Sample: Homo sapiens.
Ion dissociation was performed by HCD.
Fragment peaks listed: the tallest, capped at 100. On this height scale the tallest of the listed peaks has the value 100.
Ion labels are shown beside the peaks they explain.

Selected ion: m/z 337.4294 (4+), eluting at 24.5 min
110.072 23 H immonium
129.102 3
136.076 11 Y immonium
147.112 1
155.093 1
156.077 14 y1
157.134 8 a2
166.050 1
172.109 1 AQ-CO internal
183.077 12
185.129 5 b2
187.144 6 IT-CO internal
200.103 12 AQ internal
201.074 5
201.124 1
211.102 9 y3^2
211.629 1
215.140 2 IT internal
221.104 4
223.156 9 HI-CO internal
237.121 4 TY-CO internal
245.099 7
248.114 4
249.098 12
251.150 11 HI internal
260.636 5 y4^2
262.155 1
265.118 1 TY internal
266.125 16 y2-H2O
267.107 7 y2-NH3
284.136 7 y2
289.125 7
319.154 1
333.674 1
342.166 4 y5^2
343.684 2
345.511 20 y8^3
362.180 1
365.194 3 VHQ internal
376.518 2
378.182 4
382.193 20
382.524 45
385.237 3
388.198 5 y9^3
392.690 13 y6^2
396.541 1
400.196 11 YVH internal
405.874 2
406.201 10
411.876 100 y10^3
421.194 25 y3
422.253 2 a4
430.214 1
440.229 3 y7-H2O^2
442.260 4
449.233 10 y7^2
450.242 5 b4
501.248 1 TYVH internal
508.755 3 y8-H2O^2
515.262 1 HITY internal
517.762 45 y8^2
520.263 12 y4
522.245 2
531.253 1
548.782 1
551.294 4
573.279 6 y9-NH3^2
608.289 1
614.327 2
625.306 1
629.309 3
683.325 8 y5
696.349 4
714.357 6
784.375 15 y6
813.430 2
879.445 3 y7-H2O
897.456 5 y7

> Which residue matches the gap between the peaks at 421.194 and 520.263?
The interval measures 99.069 and matches valine (V), residue mass 99.068.

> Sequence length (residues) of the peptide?
The peptide has 11 residues.

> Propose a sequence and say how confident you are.
#1 LAQHITYVHQH	99%